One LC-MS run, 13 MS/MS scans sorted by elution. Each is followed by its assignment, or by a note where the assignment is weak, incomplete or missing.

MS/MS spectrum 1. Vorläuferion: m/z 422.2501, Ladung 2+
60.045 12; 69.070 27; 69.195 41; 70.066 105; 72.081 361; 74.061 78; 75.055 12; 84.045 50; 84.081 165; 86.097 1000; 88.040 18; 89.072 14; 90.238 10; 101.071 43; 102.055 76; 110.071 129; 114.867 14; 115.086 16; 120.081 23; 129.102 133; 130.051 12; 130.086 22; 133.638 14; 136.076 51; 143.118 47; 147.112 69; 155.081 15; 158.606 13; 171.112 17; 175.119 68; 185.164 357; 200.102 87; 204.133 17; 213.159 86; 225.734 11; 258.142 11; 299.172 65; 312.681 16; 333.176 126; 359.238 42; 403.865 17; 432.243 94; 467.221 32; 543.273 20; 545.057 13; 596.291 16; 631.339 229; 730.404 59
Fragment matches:
y1 +K 147.112
y3 +GE 333.176
y4 +V 432.243
y6 +AQ 631.339
y7 +V 730.404
b2 +IV 213.159
y1-18 129.102
y1-17 130.086
y2-18 258.142
y5-17 543.273
a2 185.164
int VA-28 143.118
int VA 171.112
int AQ 200.102
int VAQ 299.172
imm. V 72.081
imm. E-18 84.045
imm. K-17 84.081
imm. L/I 86.097
imm. Q 101.071
imm. E 102.055
Potential peptides:
1) IVAQVGEK (80%)

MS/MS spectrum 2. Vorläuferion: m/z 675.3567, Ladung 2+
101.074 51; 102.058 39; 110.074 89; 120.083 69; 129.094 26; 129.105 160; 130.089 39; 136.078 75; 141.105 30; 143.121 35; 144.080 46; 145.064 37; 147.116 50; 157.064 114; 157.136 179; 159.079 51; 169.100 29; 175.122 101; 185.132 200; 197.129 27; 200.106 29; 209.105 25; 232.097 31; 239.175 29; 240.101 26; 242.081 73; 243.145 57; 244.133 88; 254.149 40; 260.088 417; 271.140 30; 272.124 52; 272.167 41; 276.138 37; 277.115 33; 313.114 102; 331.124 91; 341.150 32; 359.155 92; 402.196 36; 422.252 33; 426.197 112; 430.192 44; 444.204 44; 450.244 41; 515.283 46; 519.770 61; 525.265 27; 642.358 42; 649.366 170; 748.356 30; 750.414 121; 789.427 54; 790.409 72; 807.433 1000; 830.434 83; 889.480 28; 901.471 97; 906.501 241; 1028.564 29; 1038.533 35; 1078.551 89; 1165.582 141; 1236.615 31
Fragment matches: none made
Potential peptides: none found

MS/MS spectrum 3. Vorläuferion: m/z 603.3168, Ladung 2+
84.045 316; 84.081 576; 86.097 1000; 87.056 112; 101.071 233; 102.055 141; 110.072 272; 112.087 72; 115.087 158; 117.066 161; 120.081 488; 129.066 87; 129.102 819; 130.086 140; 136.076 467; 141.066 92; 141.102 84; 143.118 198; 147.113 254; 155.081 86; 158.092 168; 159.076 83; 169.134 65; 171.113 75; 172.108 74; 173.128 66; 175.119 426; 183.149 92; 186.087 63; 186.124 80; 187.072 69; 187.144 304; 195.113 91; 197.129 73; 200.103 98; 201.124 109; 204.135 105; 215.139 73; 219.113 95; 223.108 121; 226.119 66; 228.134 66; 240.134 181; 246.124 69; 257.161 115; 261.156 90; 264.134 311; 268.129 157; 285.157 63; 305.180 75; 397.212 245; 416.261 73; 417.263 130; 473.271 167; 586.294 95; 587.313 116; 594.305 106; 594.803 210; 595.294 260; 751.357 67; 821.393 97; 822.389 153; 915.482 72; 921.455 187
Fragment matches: none made
Potential peptides: no reliable match

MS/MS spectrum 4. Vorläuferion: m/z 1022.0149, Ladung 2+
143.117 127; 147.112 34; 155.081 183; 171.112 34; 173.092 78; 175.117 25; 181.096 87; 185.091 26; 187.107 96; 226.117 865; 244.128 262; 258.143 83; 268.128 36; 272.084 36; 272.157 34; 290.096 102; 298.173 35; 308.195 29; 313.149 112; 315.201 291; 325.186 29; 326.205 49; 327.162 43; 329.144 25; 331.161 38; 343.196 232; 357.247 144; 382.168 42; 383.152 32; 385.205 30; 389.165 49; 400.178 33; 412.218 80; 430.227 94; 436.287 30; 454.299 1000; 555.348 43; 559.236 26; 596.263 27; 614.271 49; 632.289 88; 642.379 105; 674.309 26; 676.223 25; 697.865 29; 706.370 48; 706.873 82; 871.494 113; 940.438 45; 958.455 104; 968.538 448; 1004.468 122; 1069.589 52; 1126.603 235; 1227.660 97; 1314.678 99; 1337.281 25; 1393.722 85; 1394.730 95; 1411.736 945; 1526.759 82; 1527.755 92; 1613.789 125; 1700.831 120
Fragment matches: none made
Potential peptides: unknown

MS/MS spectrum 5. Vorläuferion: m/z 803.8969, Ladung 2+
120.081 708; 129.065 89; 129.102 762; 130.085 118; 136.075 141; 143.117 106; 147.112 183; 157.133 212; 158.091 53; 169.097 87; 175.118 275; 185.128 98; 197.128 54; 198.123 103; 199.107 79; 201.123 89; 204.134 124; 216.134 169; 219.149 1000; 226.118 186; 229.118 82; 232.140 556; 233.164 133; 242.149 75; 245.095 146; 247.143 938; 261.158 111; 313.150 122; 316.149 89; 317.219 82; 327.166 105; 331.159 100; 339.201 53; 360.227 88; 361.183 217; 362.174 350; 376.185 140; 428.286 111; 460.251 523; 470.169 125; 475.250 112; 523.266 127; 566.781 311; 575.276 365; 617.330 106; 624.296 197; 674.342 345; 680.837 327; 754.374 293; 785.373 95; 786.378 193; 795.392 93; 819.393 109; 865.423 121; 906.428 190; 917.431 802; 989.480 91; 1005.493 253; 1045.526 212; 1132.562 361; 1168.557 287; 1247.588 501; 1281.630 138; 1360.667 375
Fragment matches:
y1 +R 175.118
y3 +YH 475.250
y7 906.428
y10 +YYK 1360.667
y10^2 680.837
y11^2 +F 754.374
b2 +VF 247.143
b9 1132.562
b9^2 566.781
y1-17 158.091
a2 219.149
parent-17^2 795.392
imm. F 120.081
imm. Y 136.075
Potential peptides:
1) VFYYKMKGDYHR (40%)

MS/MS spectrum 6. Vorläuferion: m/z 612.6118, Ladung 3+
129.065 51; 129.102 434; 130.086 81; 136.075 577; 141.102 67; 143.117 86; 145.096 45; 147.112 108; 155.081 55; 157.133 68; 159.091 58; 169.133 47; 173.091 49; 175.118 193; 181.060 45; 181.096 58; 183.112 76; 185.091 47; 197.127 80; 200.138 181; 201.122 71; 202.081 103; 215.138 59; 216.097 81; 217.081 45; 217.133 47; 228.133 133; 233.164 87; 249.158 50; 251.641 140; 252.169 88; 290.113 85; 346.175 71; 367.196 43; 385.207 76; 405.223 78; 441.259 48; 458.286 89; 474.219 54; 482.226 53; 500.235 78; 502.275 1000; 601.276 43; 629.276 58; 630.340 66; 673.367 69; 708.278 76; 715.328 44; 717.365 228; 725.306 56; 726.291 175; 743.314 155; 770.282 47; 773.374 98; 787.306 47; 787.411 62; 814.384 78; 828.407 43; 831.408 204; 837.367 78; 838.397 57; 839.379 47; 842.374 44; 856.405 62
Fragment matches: none made
Potential peptides: unassigned

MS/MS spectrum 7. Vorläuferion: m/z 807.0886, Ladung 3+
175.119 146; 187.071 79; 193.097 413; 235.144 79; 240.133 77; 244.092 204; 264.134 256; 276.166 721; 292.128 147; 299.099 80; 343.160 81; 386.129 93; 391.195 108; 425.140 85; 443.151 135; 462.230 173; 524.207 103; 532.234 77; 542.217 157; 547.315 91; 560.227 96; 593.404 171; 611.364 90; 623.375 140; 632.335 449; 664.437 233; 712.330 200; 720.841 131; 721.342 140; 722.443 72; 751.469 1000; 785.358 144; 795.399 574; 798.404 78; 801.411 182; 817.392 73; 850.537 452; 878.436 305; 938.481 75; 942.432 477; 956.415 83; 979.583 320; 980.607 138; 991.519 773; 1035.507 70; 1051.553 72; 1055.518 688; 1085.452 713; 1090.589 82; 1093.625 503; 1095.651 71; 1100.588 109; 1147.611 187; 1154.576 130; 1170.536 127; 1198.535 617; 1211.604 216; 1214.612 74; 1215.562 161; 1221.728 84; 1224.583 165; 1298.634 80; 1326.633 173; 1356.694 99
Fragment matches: none made
Potential peptides: unassigned
Several fragments fit a peptide of similar m/z: DGSGSGVLM(ox)YGLADTR (2+, m/z 807.88): y1 175.119, y2 276.166, y3 391.195, y4 462.230, y6 632.335, y7 795.399, y8 942.432, y9 1055.518, y11 1211.604, y12 1298.634

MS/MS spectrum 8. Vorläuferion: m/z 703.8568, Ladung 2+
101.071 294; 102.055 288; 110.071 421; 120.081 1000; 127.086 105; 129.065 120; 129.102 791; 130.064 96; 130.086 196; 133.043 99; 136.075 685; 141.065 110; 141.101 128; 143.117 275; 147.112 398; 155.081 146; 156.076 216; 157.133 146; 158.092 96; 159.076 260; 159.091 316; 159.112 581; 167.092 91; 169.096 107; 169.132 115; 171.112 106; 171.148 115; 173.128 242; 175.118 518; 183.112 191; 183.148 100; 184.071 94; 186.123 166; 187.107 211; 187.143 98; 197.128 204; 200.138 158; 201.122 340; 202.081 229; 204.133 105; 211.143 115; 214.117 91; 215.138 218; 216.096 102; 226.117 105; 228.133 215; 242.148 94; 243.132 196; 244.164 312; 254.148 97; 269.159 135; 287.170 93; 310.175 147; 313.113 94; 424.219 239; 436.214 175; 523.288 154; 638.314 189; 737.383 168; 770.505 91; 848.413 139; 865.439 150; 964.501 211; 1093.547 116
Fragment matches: none made
Potential peptides: unidentified

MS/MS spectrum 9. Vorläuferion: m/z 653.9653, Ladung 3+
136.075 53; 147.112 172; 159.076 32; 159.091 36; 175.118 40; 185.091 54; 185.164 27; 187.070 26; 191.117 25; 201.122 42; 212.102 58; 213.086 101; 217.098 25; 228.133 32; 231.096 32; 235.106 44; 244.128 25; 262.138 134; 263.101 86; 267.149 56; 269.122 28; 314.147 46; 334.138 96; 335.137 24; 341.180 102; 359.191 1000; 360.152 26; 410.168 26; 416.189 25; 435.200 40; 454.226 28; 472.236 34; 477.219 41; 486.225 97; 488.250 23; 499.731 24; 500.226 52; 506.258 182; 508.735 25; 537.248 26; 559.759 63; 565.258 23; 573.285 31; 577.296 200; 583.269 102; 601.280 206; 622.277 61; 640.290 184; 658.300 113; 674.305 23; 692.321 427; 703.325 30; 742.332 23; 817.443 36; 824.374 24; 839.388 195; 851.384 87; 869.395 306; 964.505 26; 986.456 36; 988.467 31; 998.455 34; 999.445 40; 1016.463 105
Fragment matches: none made
Potential peptides: unidentified

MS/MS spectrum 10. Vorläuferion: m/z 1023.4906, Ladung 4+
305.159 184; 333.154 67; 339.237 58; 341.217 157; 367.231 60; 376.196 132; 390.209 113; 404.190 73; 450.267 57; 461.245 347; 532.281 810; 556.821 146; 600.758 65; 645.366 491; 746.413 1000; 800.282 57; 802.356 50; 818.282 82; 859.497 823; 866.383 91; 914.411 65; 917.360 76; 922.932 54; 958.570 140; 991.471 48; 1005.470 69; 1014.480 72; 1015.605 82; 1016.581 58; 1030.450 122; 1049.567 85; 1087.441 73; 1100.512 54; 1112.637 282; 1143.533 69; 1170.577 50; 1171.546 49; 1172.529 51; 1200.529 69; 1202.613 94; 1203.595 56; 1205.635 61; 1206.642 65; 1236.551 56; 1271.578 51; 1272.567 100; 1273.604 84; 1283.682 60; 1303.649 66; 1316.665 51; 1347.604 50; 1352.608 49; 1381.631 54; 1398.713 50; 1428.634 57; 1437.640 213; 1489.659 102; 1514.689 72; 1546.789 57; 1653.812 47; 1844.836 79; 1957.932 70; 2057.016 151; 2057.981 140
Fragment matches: none made
Potential peptides: unknown

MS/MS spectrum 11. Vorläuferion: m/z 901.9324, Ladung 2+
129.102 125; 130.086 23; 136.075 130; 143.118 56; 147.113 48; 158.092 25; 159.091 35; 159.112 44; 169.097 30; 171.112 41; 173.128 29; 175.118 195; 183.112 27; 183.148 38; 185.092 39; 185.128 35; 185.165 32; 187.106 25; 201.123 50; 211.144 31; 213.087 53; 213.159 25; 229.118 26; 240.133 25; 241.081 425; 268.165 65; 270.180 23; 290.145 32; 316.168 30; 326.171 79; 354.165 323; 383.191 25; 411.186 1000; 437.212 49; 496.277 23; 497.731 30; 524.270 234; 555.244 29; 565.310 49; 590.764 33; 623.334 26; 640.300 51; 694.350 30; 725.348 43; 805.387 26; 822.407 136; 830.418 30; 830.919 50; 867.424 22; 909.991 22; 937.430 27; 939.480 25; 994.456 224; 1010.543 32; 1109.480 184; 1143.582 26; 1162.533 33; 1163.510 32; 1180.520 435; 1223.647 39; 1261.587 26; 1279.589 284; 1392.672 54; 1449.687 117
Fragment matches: none made
Potential peptides: no reliable match

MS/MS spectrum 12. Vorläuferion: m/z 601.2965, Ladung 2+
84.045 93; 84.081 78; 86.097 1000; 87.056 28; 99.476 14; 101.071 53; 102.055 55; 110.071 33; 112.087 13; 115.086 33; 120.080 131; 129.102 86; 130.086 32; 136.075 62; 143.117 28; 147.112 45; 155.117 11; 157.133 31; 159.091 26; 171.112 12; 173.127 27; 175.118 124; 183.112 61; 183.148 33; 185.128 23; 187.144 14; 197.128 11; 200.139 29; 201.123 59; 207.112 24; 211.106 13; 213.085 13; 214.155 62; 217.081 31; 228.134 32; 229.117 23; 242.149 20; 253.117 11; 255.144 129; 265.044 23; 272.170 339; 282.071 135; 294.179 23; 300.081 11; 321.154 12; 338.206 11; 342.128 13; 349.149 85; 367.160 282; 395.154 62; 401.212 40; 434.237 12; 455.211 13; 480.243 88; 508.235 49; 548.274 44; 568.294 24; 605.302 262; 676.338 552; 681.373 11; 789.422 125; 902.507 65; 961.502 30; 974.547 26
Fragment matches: none made
Potential peptides: no reliable match

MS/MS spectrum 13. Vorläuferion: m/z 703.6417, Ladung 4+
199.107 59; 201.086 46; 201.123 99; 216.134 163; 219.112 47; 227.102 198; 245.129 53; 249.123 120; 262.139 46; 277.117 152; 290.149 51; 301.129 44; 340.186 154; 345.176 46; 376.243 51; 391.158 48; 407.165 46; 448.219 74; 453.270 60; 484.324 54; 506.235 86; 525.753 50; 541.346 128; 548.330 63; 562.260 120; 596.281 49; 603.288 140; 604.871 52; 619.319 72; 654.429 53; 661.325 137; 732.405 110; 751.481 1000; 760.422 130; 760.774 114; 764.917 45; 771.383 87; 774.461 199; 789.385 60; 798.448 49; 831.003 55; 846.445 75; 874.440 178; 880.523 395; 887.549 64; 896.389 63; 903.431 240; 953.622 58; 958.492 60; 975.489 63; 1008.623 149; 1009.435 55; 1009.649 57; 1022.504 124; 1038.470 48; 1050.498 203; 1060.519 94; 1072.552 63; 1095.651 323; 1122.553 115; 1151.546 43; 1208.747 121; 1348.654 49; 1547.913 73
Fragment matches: none made
Potential peptides: unknown

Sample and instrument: organism=Phaeodactylum tricornutum. Conditions of this sample: material: cells. Digestion protease: trypsin. MS/MS acquired on Q Exactive Plus.